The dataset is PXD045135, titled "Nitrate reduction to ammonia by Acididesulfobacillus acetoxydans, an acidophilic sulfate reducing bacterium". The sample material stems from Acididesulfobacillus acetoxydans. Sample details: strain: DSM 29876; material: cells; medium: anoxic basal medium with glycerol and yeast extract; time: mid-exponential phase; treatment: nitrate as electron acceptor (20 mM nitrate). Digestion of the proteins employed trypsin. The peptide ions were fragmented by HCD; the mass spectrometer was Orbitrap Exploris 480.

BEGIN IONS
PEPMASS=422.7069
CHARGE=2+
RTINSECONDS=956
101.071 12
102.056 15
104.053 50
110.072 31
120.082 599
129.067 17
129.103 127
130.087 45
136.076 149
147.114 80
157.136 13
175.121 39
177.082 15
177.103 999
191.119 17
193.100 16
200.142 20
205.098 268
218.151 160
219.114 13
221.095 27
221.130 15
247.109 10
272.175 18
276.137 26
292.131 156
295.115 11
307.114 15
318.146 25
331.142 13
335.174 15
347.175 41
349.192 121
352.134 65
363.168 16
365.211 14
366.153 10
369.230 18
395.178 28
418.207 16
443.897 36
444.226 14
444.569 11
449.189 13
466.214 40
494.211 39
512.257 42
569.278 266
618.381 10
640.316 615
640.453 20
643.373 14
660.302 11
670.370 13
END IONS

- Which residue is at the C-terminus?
  K (lysine).

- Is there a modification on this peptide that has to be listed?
  The answer is no.

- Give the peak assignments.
  147.114 = y1 +K | 218.151 = y2 +A | 349.192 = y3 +M | 512.257 = y4 +Y | 569.278 = y5 +G | 640.316 = y6 +A | 205.098 = b2 +GF | 276.137 = b3 +A | 129.103 = y1-H2O | 130.087 = y1-NH3 | 200.142 = y2-H2O | 177.103 = a2 | 101.071 = int(AG-CO) | 129.067 = int(AG) | 191.119 = int(FA-CO) | 193.100 = int(GY-CO) | 219.114 = int(FA) | 221.095 = int(GY) | 292.131 = int(AGY) | 295.115 = int(YM) | 352.134 = int(GYM) | 366.153 = int(YMA) | 104.053 = immonium M | 120.082 = immonium F | 136.076 = immonium Y

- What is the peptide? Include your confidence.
  GFAGYMAK
Probability: 0.99